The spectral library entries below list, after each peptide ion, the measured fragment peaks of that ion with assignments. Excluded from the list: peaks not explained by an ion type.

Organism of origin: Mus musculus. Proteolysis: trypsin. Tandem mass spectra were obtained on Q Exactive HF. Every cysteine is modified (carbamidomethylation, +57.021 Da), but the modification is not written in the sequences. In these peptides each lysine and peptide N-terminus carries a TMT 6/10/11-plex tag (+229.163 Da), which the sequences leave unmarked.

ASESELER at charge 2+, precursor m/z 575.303
102.056 20 E immonium
112.088 13 R-NH3 immonium
158.093 21 y1-NH3
175.119 100 y1
189.087 3 SE-CO internal
199.072 7 SE-H2O internal
215.140 11 EL-CO internal
217.082 14 SE internal
225.124 8 EL-H2O internal
230.170 66 intact tag
243.134 10 EL internal
273.213 13 a1
287.135 11 y2-NH3
301.208 15 b1
304.162 7 y2
388.240 8 b2
400.220 6 y3-NH3
417.246 20 y3
489.288 7 a3
517.283 25 b3
586.305 11 b4-H2O
604.315 28 b4
633.321 21 y5
705.363 29 a5
715.346 8 b5-H2O
733.358 70 b5
762.364 3 y6
818.447 6 a6
846.442 12 b6
849.393 10 y7
Match confidence: secure, 99%

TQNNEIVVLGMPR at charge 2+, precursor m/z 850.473
102.056 6 E immonium
158.093 5 y1-NH3
175.119 14 y1
230.170 100 intact tag
255.145 17 y2-NH3
272.172 8 y2
303.224 4 a1
331.218 21 b1
459.278 5 b2
460.234 5 y4
573.316 7 b3
687.365 4 b4
771.455 4 y7
788.409 4 a5
816.406 20 b5
884.544 6 y8
929.491 12 b6
1028.561 11 b7
1127.629 7 b8
Match confidence: secure, 99%

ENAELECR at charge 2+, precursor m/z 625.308
102.056 18 E immonium
112.087 16 R-NH3 immonium
133.043 20 C(cam) immonium
158.093 27 y1-NH3
175.119 48 y1
186.087 9 NA internal
201.087 5 AE internal
215.139 3 EL-CO internal
230.171 44 intact tag
243.134 4 EL internal
272.071 7 EC-H2O internal
290.081 4 EC internal
315.130 13 NAE internal
318.123 32 y2-NH3
331.218 17 a1
335.150 80 y2
359.213 24 b1
428.214 4 NAEL internal
445.261 6 a2
447.166 3 y3-NH3
464.194 5 y3
473.257 27 b2
516.299 16 a3
544.294 36 b3
560.252 4 y4-NH3
577.278 21 y4
616.795 3 precursor-NH3++
645.342 25 a4
656.309 4 b4-NH3
673.337 100 b4
706.320 6 y5
758.426 9 a5
777.356 9 y6
786.421 34 b5
874.374 9 y7-NH3
887.469 6 a6
891.401 20 y7
915.464 16 b6
Match confidence: secure, 99%

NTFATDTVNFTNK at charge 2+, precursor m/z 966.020
120.081 5 F immonium
217.082 2 TD internal
230.170 100 intact tag
262.119 2 NF internal
316.218 9 a1
344.213 29 b1
376.276 22 y1
417.266 16 a2
427.251 4 b2-H2O
445.261 25 b2
473.293 3 y2-NH3
490.319 16 y2
564.335 11 a3
574.317 3 b3-H2O
591.368 15 y3
592.329 21 b3
635.373 5 a4
663.368 18 b4
736.419 3 a5
738.436 10 y4
764.414 6 b5
835.457 3 y5-NH3
852.479 14 y5
861.432 4 b6-H2O
862.414 3 b6-NH3
879.442 31 b6
951.550 4 y6
957.507 3 precursor-NH3++
962.475 4 b7-H2O
980.492 10 b7
1035.567 2 y7-NH3
1051.568 2 a8
1052.595 8 y7
1061.550 3 b8-H2O
1079.558 5 b8
1167.621 3 y8
1193.600 7 b9
1268.671 3 y9
1339.711 4 y10
Match confidence: secure, 99%

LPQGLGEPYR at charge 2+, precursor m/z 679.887
101.072 2 Q immonium
112.087 2 R-NH3 immonium
136.076 4 Y immonium
158.093 3 y1-NH3
175.119 15 y1
230.170 100 intact tag
283.140 6 PQG internal
315.260 24 a1
321.155 3 y2-NH3
343.255 21 b1
396.225 2 PQGL internal
418.209 11 y3-NH3
435.235 17 y3
582.289 5 PQGLGE internal
621.300 3 y5
625.388 5 b4
791.404 6 y7
795.493 3 b6
896.540 2 a7
919.461 2 y8
924.541 4 b7
998.508 2 y9-H2O
999.492 3 y9-NH3
1016.518 25 y9
Match confidence: secure, 99%

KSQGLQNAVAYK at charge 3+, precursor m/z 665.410
101.071 7 Q immonium
136.076 6 Y immonium
158.093 3 QG-CO internal
186.087 7 QG internal
230.170 81 intact tag
337.734 8 b2++
376.276 49 y1
401.764 16 b3++
430.274 49 b4++
486.817 33 b5++
539.340 56 y2
550.846 69 b6++
587.429 12 b1
599.356 11 b7-NH3++
607.867 100 b7++
610.377 87 y3
634.872 8 b8-NH3++
643.387 41 b8++
659.729 6 precursor-NH3+++
674.459 3 b2
684.406 3 b9-NH3++
692.918 6 b9++
709.446 33 y4
774.525 3 a3
780.487 15 y5
802.517 7 b3
859.542 15 b4
894.526 13 y6
944.632 12 a5
972.624 13 b5
1005.557 3 y7-NH3
1100.677 6 b6
1214.725 8 b7
Match confidence: secure, 99%